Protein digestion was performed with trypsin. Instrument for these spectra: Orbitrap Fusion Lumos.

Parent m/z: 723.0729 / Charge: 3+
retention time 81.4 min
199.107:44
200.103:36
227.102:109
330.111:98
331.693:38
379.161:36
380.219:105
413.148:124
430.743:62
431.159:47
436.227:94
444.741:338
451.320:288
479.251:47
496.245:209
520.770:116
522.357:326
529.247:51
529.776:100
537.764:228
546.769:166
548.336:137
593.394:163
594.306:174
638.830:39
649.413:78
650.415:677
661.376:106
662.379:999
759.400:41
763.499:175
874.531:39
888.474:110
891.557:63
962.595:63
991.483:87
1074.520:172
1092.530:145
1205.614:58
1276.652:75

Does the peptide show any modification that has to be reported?
Yes, it carries a TMTpro tag on the N-terminus and a TMTpro tag on K16.

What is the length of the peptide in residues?
16 amino acid residues.

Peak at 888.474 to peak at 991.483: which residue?
Difference 103.009, in line with cysteine (C) (residue mass 103.009).

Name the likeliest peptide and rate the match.
(tmtpro)-GSVNPECTLAQLGAAK(tmtpro)
Conf.: confident, 99%

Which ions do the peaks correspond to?
451.320 -> y1 | 522.357 -> y2 | 593.394 -> y3 | 650.415 -> y4 | 763.499 -> y5 | 891.557 -> y6 | 962.595 -> y7 | 548.336 -> b3 | 662.379 -> b4 | 888.474 -> b6 | 991.483 -> b7 | 1092.530 -> b8 | 1205.614 -> b9 | 1276.652 -> b10 | 874.531 -> y6-NH3 | 1074.520 -> b8-H2O | 199.107 -> PE-CO internal | 200.103 -> AQ internal | 227.102 -> PE internal | 330.111 -> PEC internal | 431.159 -> PECT internal

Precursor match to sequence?
From the calculated m/z, 723.0727, an error of +0.2 ppm follows.